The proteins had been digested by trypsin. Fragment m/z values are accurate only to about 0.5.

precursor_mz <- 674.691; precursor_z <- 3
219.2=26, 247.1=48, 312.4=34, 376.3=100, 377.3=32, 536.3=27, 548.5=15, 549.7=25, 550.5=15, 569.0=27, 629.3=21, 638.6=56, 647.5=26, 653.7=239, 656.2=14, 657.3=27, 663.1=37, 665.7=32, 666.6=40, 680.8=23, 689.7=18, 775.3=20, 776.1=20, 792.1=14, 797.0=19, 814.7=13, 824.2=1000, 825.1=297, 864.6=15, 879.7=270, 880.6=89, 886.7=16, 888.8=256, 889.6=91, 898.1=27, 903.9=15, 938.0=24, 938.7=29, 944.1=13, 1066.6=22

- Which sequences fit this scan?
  {"M[+15.9949]VEPGDQLHLEVEVLAVK": "very high"}

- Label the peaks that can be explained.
  y15^2+ (824.2) | y16^2+ or b16^2+ (888.8) | b3 (376.3) | b2 (247.1) | b3 M+1 (377.3) | a2 (219.2) | y15^3+ (549.7) | y17^2+ (938.0) | y14^2+ (775.3)

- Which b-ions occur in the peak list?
  b2 and b3.